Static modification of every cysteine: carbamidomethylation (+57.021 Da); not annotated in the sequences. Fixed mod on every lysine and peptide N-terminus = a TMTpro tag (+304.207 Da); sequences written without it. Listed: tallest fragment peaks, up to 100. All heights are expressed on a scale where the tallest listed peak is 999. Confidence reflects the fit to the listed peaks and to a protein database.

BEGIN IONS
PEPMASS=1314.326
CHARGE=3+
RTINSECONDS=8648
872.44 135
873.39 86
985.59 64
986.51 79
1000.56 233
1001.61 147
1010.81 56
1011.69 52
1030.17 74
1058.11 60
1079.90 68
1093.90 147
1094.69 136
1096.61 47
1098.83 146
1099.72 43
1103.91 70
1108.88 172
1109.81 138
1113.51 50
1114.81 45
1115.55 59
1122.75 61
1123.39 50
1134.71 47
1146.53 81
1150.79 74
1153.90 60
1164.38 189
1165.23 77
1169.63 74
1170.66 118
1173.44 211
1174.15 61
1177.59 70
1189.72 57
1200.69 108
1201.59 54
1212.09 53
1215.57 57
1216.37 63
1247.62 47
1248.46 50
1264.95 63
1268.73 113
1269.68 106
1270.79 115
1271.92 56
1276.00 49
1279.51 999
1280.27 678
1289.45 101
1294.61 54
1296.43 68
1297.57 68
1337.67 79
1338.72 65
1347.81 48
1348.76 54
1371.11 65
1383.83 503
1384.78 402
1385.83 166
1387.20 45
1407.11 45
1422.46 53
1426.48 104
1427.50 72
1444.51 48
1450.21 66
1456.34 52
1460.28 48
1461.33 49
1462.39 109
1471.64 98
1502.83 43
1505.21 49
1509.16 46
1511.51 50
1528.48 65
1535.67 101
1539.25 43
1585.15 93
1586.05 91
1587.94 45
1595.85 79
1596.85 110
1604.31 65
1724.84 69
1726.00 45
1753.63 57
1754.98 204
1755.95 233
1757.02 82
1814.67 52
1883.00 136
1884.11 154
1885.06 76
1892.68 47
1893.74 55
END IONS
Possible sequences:
1. MGYTDILAVDPDEPVHGAPFYFSLPNTSPEISR picked at isotope +1	10%
2. MGYTDILAVDPDEPVHGAPFYFSLPN(deam)TSPEISR	10%
Either deamidation, or the instrument picked a heavier isotope.
Ion assignments (best match): 872.44 (b(5)) | 873.39 (b(5)+i) | 985.59 (b(6)) | 1000.56 (y(9)) | 1001.61 (y(9)+i) | 1058.11 (b(17)(2+)) | 1093.90 (b(18)(2+)) | 1096.61 (y(10)-NH3) | 1108.88 (y(20)(2+)) | 1164.38 (y(21)-H2O(2+)) | 1169.63 (b(8)) | 1173.44 (y(21)(2+)) | 1200.69 (y(11)) | 1201.59 (y(11)+i) | 1268.73 (b(9)) | 1269.68 (b(9)+i) | 1279.51 (y(23)(2+)) | 1347.81 (y(12)) | 1383.83 (b(10)) | 1384.78 (b(10)+i) | 1595.85 (b(12)) | 1724.84 (b(13)) | 1726.00 (b(13)+i) | 1754.98 (y(15)) | 1755.95 (y(15)+i) | 1883.00 (y(17)) | 1884.11 (y(17)+i)

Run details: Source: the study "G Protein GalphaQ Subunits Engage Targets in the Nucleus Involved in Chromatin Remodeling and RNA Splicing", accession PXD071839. Sample: Homo sapiens. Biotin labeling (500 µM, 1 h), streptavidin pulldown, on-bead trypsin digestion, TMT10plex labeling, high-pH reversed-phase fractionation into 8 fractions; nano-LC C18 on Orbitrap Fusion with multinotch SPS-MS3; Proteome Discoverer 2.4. Experimental condition: strain: HEK293A; material: cells; extract: streptavidin pulldown of biotinylated proteins; multiplexed conditions: Galphaq(Q209L)-TurboID, Galphaq(wild type)-TurboID, TurboID-CaaX control. Protein cleavage by trypsin. Peptides were fragmented with CID and the spectra were recorded on Orbitrap Fusion. MS2 resolution: low (0.5 m/z tolerance).